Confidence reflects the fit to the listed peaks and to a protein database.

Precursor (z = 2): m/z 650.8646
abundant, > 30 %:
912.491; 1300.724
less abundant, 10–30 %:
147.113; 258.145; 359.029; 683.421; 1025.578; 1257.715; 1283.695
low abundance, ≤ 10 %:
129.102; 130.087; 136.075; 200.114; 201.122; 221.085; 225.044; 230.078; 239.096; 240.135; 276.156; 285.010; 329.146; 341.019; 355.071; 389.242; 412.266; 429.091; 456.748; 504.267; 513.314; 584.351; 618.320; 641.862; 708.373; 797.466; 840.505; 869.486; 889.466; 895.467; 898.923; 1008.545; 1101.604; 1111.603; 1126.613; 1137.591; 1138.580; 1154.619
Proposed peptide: [Carbamyl]-RLVTAVNDIEK
Certainty: good
Mods: carbamylation on the N-terminus | Calculated mass: 1299.7147 Da | Precursor error: -0.0 ppm | Explained intensity: 74% | Measured neutral mass: 1299.715 Da
Peak annotations: 129.102 y1-H2O, 130.087 y1-NH3, 147.113 y1, 200.114 b1, 201.122 int VT, 230.078 int ND, 258.145 y2-H2O, 276.156 y2, 329.146 int VND, 389.242 y3, 412.266 b3, 456.748 b8^2, 504.267 y4, 513.314 b4, 584.351 b5, 641.862 parent-H2O^2, 683.421 b6, 797.466 b7, 889.466 y8, 895.467 b8-NH3, 912.491 b8, 1008.545 b9-NH3, 1025.578 b9, 1137.591 b10-NH3, 1154.619 b10, 1300.724 parent

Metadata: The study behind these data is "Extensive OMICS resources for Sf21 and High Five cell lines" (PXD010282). Species listed for the study: Spodoptera frugiperda and Trichoplusia ni. Sample conditions: strain: High Five; material: cells; extract: tryptic peptides, high pH reversed-phase prefractionated; method: MaxQuant Andromeda peak list, HCD FTMS. Proteolysis: trypsin. Fragment m/z values are singly charged equivalents where a charge could be assigned, and as recorded otherwise.